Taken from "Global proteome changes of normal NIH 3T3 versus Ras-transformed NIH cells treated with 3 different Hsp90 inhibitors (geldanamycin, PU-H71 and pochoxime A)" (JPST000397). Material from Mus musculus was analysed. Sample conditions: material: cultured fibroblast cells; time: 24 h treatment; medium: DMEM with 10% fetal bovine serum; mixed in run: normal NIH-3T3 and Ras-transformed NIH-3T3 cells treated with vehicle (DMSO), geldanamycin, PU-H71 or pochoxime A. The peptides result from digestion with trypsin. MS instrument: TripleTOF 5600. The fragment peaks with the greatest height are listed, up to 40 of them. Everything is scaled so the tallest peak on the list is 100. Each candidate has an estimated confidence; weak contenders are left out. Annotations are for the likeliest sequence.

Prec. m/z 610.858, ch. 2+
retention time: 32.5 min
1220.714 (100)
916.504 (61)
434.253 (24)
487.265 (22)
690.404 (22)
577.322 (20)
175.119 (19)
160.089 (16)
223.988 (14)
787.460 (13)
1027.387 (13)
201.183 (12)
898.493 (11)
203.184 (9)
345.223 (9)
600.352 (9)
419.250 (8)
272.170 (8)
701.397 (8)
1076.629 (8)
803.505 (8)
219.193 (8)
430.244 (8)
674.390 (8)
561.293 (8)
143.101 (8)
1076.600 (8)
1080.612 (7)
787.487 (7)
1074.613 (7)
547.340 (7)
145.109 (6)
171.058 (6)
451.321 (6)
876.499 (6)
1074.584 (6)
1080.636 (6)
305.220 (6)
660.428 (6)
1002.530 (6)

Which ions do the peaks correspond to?
- 175.119: y1 +R
- 345.223: y3 +LG
- 561.293: y5 +SE
- 674.390: y6 +L
- 787.460: y7 +I
- 434.253: b1 +(+304.21)-E
- 547.340: b2 +I
- 660.428: b3 +L
- 876.499: b5 +SE
- 1220.714: p

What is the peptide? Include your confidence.
(+304.21)-EILSELGR, 99%